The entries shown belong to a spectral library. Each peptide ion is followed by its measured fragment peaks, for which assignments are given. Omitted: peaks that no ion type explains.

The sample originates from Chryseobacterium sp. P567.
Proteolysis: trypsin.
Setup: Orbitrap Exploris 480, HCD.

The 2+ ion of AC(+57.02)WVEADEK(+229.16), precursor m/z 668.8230
- 133.043 | 4 Imm-C(cam)
- 159.091 | 75 Imm-W
- 204.080 | 17 a2
- 229.118 | 4 internal VE
- 230.170 | 33 intact tag
- 232.075 | 100 b2
- 258.160 | 32 internal WV-CO
- 286.154 | 13 internal WV
- 319.122 | 10 internal C(+57.02)W-CO
- 347.117 | 12 internal C(+57.02)W
- 376.276 | 40 y1
- 418.153 | 28 b3
- 446.184 | 4 internal C(+57.02)WV
- 487.308 | 8 y2-H2O
- 505.318 | 63 y2
- 603.320 | 4 y3-NH3
- 620.345 | 43 y3
- 691.381 | 69 y4
- 802.412 | 21 y5-H2O
- 820.423 | 94 y5
- 919.490 | 49 y6
- 1105.570 | 18 y7
Reliability: 0.99

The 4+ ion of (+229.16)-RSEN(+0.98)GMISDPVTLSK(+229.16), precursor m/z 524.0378
- 187.144 | 15 internal TL-CO
- 215.139 | 3 internal TL
- 230.170 | 11 intact tag
- 359.190 | 31 b4++
- 376.276 | 22 y1
- 387.701 | 3 b5++
- 453.221 | 13 b6++
- 463.308 | 50 y2
- 509.763 | 8 b7++
- 544.274 | 7 b8-H2O++
- 553.280 | 7 b8++
- 576.392 | 16 y3
- 601.788 | 11 b9-H2O++
- 610.792 | 100 b9++
- 659.319 | 12 b10++
- 659.425 | 2 y4-H2O
- 677.439 | 29 y4
- 708.852 | 4 b11++
- 717.372 | 6 b4
- 750.372 | 4 b12-H2O++
- 888.407 | 2 b6-NH3
- 905.431 | 3 b6
- 1220.579 | 6 b9
Reliability: 0.98

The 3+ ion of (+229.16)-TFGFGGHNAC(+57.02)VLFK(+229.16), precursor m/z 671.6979
- 110.071 | 100 Imm-H
- 120.081 | 11 Imm-F
- 133.043 | 6 Imm-C(cam)
- 230.170 | 34 intact tag
- 252.109 | 6 internal HN
- 331.218 | 6 b1
- 376.276 | 41 y1
- 467.243 | 43 b7++
- 515.257 | 7 b8-H2O++
- 523.344 | 60 y2
- 524.264 | 78 b8++
- 535.307 | 11 b3
- 550.778 | 6 b9-H2O++
- 559.783 | 50 b9++
- 631.286 | 7 b10-NH3++
- 636.428 | 66 y3
- 639.798 | 18 b10++
- 654.381 | 9 a4
- 682.376 | 10 b4
- 735.496 | 28 y4
- 739.397 | 19 b5
- 768.423 | 8 a6
- 796.418 | 83 b6
- 895.526 | 29 y5
- 905.481 | 7 a7
- 933.478 | 9 b7
- 966.563 | 19 y6
- 1080.607 | 11 y7
Reliability: 0.99

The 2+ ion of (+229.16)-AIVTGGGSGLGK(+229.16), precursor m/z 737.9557
- 230.170 | 100 intact tag
- 273.213 | 17 a1
- 301.207 | 60 b1
- 376.276 | 27 y1
- 386.297 | 17 a2
- 414.292 | 63 b2
- 433.297 | 26 y2
- 513.360 | 42 b3
- 603.401 | 13 y4
- 614.404 | 19 b4
- 728.945 | 25 p-H2O++
- 729.443 | 77 p-NH3++
- 804.476 | 15 y7
- 861.498 | 39 y8
- 962.546 | 48 y9
- 1061.613 | 39 y10
- 1174.698 | 18 y11
Reliability: 0.99

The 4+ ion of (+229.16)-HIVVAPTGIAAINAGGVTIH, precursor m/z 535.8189
- 110.071 | 31 Imm-H
- 156.077 | 75 y1
- 228.134 | 15 internal IN
- 230.170 | 14 intact tag
- 238.119 | 27 internal PTG-H2O
- 256.129 | 20 internal PTG
- 269.161 | 17 y2
- 290.195 | 16 b3++
- 339.729 | 26 b4++
- 367.229 | 23 b1
- 370.208 | 21 y3
- 375.247 | 34 b5++
- 440.250 | 9 internal PTGIA
- 465.292 | 17 b7-H2O++
- 480.313 | 31 b2
- 493.803 | 55 b8-H2O++
- 502.808 | 65 b8++
- 559.351 | 23 b9++
- 579.381 | 33 b3
- 583.320 | 30 y6
- 594.868 | 12 b10++
- 654.357 | 17 y7
- 678.450 | 41 b4
- 749.486 | 100 b5
- 768.399 | 21 y8
- 1004.609 | 35 b8
Reliability: 0.99

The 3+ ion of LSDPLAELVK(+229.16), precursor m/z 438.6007
- 230.170 | 19 intact tag
- 282.181 | 9 internal PLA
- 316.150 | 5 b3
- 376.275 | 100 y1
- 411.222 | 8 internal PLAE
- 413.202 | 6 b4
- 475.344 | 57 y2
- 588.427 | 14 y3
- 597.325 | 7 b6
- 726.363 | 9 b7
Reliability: 0.99